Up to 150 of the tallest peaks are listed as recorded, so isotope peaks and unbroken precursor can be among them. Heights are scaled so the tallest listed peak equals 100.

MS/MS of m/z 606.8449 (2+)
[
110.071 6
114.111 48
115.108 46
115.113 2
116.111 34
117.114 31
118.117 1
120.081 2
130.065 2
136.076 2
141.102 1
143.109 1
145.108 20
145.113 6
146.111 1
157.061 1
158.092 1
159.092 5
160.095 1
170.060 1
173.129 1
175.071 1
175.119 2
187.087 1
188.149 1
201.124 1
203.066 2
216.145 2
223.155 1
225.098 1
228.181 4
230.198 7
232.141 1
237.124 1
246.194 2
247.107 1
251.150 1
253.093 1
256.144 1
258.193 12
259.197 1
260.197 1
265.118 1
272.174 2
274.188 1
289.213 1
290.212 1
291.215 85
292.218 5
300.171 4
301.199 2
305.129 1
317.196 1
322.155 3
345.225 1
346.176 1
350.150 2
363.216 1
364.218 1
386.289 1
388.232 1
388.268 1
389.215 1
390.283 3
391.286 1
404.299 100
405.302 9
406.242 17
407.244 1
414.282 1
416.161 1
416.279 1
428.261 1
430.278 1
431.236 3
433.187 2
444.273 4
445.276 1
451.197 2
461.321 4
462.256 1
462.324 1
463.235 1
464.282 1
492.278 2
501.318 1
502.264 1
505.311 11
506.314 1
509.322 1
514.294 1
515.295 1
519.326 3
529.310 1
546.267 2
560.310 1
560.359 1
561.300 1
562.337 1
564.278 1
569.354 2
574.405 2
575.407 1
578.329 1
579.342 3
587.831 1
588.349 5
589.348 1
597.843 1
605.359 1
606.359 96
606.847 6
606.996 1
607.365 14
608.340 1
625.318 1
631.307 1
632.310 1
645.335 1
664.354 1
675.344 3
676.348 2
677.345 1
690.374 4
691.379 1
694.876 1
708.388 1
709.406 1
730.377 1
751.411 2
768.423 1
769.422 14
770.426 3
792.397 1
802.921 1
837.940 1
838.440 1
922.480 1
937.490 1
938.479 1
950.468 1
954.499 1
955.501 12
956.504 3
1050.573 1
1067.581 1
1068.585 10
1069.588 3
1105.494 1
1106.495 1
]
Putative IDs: {"(itraq4)-LWYTVDK(itraq4)": "98%"}
Elemental formula: C53[13C]6H89N11[15N]2O14
Theoretical neutral mass: 1211.6794 Da
Precursor mass error: -3.4 ppm
Backbone bonds with an ion: 5 of 6
Source protein: NADH-cytochrome b5 reductase 3 (Cyb5r3, Q9DCN2)
Taxon: Mus musculus
Order not fixed by the main ion series: Y3-T4
Fragment matches: 291.215 = y1, 406.242 = y2, 505.311 = y3, 769.422 = y5, 955.501 = y6, 258.193 = b1, 444.273 = b2, 708.388 = b4, 922.480 = b6, 274.188 = y1-NH3, 388.232 = y2-H2O, 389.215 = y2-NH3, 588.349 = y4-H2O, 751.411 = y5-H2O, 937.490 = y6-H2O, 938.479 = y6-NH3, 690.374 = b4-H2O, 230.198 = a1, 416.279 = a2, 579.342 = a3, 597.843 = parent-H2O++, 606.847 = parent++, 173.129 = int TV-CO, 201.124 = int TV, 237.124 = int YT-CO, 247.107 = int YT-H2O, 265.118 = int YT, 322.155 = int WY-CO, 350.150 = int WY, 433.187 = int WYT-H2O, 451.197 = int WYT, 136.076 = immonium Y, 159.092 = immonium W, 145.108 = cleaved tag, 114.111 = reporter ion, 115.108 = reporter ion, 115.113 = reporter ion, 116.111 = reporter ion, 117.114 = reporter ion, 118.117 = reporter ion iso1, 146.111 = cleaved tag iso1, 160.095 = immonium W iso1, 259.197 = b1 iso1, 292.218 = y1 iso1, 407.244 = y2 iso1, 445.276 = b2 iso1, 506.314 = y3 iso1, 589.348 = y4-H2O iso1, 691.379 = b4-H2O iso1, 770.426 = y5 iso1, 956.504 = y6 iso1

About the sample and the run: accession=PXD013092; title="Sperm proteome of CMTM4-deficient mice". This sample is of Mus musculus origin. Conditions of this sample: material: sperm; itraq mix: Cmtm4 knockout and wild type. The protease used was trypsin. Recorded on Q Exactive.